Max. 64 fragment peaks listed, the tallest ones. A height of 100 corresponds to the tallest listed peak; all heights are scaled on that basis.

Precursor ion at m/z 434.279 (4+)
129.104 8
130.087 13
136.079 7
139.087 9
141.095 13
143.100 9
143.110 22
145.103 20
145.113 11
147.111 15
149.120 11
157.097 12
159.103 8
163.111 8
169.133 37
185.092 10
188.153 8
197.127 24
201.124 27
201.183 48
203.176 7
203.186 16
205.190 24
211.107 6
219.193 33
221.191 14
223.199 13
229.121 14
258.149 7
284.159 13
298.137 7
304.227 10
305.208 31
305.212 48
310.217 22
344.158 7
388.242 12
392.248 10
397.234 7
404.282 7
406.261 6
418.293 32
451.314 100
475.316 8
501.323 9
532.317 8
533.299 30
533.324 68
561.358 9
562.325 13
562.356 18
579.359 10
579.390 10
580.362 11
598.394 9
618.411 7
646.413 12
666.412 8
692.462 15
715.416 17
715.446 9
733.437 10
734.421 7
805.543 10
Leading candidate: (itraq8)-IDISPVLLQK(itraq8) - firm, 99%
Explained intensity: 33% | Cleavages seen: 7 of 9 | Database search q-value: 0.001 | Source protein: Double-strand break repair protein (MRE11, A0ABI7XLQ5) | Stretches of unproven order: P5-V6, L8-Q9
Annotation: 451.314 = y(1), 692.462 = y(3), 805.543 = y(4), 418.293 = b(1), 533.324 = b(2), 646.413 = b(3), 733.437 = b(4), 562.356 = y(2)-NH3, 715.416 = b(4)-H2O, 618.411 = a(3), 284.159 = internal-SPV, 305.212 = whole tag

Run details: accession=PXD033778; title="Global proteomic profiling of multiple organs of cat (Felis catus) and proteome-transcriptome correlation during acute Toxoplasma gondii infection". Biological source: Felis catus. Conditions of this sample: time: 7 days post-infection. Proteolysis: trypsin. Analysis was carried out on TripleTOF 5600.